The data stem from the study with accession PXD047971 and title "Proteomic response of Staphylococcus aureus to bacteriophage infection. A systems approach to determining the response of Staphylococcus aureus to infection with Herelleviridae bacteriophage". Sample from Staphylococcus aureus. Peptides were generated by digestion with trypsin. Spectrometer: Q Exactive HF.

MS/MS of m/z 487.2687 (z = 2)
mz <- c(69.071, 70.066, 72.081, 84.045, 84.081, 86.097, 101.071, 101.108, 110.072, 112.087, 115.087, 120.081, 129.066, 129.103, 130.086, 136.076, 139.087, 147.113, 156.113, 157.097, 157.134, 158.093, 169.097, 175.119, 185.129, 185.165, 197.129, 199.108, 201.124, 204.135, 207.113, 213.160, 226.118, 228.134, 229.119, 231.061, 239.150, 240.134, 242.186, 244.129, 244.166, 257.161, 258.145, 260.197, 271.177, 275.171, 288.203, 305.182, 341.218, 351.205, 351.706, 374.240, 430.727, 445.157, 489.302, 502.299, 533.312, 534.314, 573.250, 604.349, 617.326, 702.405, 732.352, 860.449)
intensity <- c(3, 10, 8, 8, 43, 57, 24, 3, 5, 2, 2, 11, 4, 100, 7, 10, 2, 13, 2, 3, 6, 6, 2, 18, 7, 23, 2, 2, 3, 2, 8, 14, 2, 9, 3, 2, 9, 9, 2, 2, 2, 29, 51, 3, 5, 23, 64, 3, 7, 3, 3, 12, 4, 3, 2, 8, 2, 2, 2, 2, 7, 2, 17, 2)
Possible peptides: {"IKDDVDLR": "65%", "LKDDVDLR": "35%"}
Observed mass: 972.523 Da
Ion assignments for the first candidate: y1 175.119, y2 288.203, y4 502.299, y5 617.326, y6 732.352, y7 860.449, y7 2+ 430.727, b2 242.186, y1-NH3 158.093, y2-NH3 271.177, int DDVD 445.157, immonium V 72.081, immonium K-NH3 84.081, immonium L/I 86.097, immonium K 101.108, immonium R-NH3 112.087